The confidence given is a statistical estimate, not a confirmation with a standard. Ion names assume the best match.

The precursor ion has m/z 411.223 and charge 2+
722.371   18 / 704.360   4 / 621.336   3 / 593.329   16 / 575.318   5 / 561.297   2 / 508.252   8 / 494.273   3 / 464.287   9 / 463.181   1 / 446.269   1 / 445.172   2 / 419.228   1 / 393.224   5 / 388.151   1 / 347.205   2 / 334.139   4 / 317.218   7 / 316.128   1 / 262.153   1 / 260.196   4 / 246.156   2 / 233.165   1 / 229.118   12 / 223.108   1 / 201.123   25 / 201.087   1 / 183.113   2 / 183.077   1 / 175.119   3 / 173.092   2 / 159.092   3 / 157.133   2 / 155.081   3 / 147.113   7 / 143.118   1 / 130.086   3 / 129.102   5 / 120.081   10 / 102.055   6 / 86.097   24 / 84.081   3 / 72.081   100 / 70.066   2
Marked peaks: y1 +K at 147.113, y2 +L at 260.196, y3 +G at 317.218, y4 +F at 464.287, y5 +E at 593.329, y6 +E at 722.371, b2 +VE at 229.118, y1-H2O at 129.102, y1-NH3 at 130.086, y5-H2O at 575.318, y6-H2O at 704.360, a2 at 201.123, internal-EFG-H2O at 316.128, internal-EFG at 334.139, internal-EEFG at 463.181, immonium V at 72.081, immonium K-NH3 at 84.081, immonium L/I at 86.097, immonium E at 102.055, immonium F at 120.081
Candidates:
- VEEFGLK, probability 99%
Molecular formula: C38H60N8O12; Calculated monoisotopic mass: 820.4331 Da; Explained intensity: 83%; Cleavages seen: 6 of 6; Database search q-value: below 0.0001; Organism: Paracoccus denitrificans

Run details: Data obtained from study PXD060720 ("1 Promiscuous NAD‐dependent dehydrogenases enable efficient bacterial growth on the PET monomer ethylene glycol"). Species of origin: Paracoccus denitrificans SD1. Conditions of this sample: material: cells. Protein cleavage by trypsin. Precursors were fragmented using HCD; instrument: Orbitrap Exploris 480.